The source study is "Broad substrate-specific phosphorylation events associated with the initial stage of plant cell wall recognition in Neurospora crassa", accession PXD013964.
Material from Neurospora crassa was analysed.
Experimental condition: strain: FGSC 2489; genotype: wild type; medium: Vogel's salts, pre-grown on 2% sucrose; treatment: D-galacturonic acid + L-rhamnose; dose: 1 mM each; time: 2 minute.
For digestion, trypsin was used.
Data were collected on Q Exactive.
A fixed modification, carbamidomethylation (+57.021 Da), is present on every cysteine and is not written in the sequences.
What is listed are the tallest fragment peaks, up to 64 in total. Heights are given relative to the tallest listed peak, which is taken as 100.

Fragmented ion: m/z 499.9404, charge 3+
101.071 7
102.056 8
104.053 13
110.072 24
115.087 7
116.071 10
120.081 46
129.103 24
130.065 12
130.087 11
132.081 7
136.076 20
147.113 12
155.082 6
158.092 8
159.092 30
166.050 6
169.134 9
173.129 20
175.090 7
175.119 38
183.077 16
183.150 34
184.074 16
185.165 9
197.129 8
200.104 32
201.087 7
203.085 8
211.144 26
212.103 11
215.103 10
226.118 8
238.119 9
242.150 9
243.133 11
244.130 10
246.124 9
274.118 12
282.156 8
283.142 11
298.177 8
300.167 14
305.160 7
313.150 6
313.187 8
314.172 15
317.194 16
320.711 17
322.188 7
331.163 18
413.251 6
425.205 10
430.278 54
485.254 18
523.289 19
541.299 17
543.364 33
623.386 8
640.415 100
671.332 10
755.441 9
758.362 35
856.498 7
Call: no reliable match
Neutral mass: 1496.799 Da